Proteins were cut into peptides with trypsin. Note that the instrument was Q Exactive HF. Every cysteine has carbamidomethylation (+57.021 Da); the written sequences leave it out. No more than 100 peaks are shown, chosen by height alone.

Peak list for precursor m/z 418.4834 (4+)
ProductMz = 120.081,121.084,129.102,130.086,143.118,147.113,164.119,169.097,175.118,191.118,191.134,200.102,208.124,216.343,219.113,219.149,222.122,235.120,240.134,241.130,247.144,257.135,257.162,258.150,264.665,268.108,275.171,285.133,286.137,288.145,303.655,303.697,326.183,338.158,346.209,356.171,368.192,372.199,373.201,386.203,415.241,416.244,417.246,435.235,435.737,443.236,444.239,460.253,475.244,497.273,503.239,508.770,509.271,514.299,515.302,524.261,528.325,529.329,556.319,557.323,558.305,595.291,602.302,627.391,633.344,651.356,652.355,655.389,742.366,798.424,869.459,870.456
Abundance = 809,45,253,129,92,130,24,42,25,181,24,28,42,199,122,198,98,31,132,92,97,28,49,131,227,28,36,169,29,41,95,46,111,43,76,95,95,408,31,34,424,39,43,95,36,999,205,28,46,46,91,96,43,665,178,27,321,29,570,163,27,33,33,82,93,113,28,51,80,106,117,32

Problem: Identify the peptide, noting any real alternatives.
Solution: TRNAIVFAFHPAAQK (high)

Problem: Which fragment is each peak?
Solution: 120.081 (F immonium); 121.084 (F immonium 13C); 129.102 (y1-H2O); 130.086 (y1-NH3); 147.113 (y1); 169.097 (internal PA); 191.118 (internal FA-CO); 200.102 (internal AQ); 219.113 (internal FA); 219.149 (internal VF-CO); 222.122 (b4++); 235.120 (internal HP); 240.134 (internal PAA); 241.130 (b2-NH3); 247.144 (internal VF); 257.162 (y2-H2O); 275.171 (y2); 285.133 (internal FH); 286.137 (internal FH 13C); 326.183 (y6++); 346.209 (y3); 356.171 (internal AFH); 368.192 (internal PAAQ); 372.199 (b3); 373.201 (b3 13C); 415.241 (a4); 416.244 (a4 13C); 435.235 (y8++); 435.737 (y8++ 13C); 443.236 (b4); 444.239 (b4 13C); 497.273 (y5-NH3); 503.239 (internal FAFH); 508.770 (y9++); 509.271 (y9++ 13C); 514.299 (y5); 515.302 (y5 13C); 528.325 (a5); 529.329 (a5 13C); 556.319 (b5); 557.323 (b5 13C); 558.305 (y10++); 627.391 (a6); 651.356 (y6); 652.355 (y6 13C); 655.389 (b6); 798.424 (y7); 869.459 (y8); 870.456 (y8 13C)